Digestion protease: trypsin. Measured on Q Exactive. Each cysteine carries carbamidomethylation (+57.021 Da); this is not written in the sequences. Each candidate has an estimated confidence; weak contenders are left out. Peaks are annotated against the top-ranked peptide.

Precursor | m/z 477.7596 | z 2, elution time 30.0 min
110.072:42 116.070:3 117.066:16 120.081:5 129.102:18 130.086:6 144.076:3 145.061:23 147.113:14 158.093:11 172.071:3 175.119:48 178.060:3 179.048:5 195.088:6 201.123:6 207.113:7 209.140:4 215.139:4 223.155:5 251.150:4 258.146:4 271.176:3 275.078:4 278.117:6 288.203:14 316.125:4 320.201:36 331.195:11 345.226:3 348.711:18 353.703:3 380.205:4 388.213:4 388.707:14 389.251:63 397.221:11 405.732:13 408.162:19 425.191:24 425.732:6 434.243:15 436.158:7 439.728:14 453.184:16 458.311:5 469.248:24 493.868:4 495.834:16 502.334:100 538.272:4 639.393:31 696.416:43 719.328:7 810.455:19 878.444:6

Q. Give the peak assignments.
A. [(175.119, "y1 +R"), (288.203, "y2 +L"), (389.251, "y3 +T"), (502.334, "y4 +L"), (639.393, "y5 +H"), (320.201, "y5++"), (696.416, "y6 +G"), (348.711, "y6++"), (810.455, "y7 +N"), (405.732, "y7++"), (434.243, "y8++ +G"), (145.061, "b2 +SG"), (316.125, "b4 +NG"), (453.184, "b5 +H"), (158.093, "y1-NH3"), (271.176, "y2-NH3"), (397.221, "y7-NH3++"), (425.732, "y8-NH3++"), (436.158, "b5-NH3"), (117.066, "a2"), (425.191, "a5"), (469.248, "parent-NH3++"), (144.076, "int(GN-CO)"), (172.071, "int(GN)"), (195.088, "int(GH)"), (215.139, "int(LT)"), (223.155, "int(HL-CO)"), (251.150, "int(HL)"), (110.072, "H immonium")]

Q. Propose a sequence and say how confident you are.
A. SGNGHLTLR
Assignment confidence: 0.99

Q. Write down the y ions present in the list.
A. y1, y2, y3, y4, y5, y6, y7 and y8.

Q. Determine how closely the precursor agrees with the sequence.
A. Taking 477.7594 as the calculated m/z, the error equals +0.4 ppm.

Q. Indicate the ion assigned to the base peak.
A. The peak at m/z 502.334 is y4: the last 4 residues (LTLR), charge 1+.